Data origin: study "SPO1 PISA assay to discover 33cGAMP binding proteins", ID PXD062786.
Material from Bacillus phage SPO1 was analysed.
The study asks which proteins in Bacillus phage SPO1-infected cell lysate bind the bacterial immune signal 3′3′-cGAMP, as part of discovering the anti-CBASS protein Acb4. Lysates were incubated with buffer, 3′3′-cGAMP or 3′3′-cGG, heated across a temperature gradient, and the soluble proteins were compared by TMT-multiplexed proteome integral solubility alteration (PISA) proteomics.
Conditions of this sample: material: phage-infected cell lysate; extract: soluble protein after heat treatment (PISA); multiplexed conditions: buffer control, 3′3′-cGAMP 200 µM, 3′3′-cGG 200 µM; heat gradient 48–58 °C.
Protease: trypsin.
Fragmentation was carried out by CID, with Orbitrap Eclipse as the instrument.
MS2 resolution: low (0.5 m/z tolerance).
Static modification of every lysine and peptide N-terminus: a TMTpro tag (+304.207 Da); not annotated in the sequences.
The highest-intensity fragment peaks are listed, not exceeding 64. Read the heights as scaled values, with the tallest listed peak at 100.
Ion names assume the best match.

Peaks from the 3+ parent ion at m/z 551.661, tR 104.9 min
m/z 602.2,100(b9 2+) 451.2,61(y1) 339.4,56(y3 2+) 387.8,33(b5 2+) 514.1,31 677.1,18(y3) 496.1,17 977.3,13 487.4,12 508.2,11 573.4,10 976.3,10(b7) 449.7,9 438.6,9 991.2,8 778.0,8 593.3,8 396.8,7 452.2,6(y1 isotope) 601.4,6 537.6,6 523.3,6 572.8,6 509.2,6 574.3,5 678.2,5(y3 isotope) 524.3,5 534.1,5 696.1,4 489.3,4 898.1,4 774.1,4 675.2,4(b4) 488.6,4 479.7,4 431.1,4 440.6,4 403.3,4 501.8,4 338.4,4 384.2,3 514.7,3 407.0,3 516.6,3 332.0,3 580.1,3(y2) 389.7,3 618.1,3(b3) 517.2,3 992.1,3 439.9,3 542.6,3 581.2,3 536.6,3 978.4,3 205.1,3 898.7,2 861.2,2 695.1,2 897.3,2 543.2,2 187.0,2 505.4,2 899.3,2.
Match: SIIGVSDPEK 0.99
PTMs: only the fixed ones; Chemical formula: C61[13C]14H127N13[15N]4O23; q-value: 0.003; Stretches of unproven order: S1-I3, S6-D7